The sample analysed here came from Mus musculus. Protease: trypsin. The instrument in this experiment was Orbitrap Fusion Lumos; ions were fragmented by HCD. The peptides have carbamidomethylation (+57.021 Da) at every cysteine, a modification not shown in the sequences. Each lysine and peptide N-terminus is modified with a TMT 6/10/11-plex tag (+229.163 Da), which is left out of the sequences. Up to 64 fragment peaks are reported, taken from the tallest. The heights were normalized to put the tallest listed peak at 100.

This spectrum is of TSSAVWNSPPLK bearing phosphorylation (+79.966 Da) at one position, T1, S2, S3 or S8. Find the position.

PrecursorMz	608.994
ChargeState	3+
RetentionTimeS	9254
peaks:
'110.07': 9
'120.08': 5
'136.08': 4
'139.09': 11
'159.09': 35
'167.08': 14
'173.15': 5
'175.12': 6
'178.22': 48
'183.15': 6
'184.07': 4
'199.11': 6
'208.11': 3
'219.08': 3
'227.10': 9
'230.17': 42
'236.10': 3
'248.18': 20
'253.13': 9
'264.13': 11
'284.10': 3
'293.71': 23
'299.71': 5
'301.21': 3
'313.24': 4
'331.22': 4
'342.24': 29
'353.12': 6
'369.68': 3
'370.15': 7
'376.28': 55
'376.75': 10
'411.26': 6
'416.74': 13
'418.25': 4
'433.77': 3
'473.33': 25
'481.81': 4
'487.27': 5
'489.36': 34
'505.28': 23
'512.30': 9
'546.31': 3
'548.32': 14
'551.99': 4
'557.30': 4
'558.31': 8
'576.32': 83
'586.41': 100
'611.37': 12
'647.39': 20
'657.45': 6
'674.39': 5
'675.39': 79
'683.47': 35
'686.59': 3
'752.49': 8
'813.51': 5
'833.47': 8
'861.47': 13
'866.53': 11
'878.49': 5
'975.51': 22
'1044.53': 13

It is on S8, making the peptide TSSAVWNS(ph)PPLK. Checked against b3+ at 505.28, b4+ at 576.32 and b5+ at 675.39: S8 fits, no fit for S3. ion(s): b3+ at 505.28, b4+ at 576.32 and b5+ at 675.39 | fits: S8 | does not fit: S2. b3+ at 505.28, b4+ at 576.32 and b5+ at 675.39: consistent with S8, not with T1.

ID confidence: 99%
Marked peaks: y1+ 376.28 | y2+ 489.36 | y3+ 586.41 | y3++ 293.71 | y4+ 683.47 | y4++ 342.24 | b1+ 331.22 | b2+ 418.25 | b3+ 505.28 | b4+ 576.32 | b5+ 675.39 | b6+ 861.47 | b7+ 975.51 | y5-H3PO4+ 752.49 | y5-H3PO4++ 376.75 | y6-H3PO4+ 866.53 | y6-H3PO4++ 433.77 | b3-H2O+ 487.27 | b4-H2O+ 558.31 | b8-H3PO4+ 1044.53 | a4+ 548.32 | a5+ 647.39 | a6+ 833.47 | imm(W) 159.09 | tag ion 230.17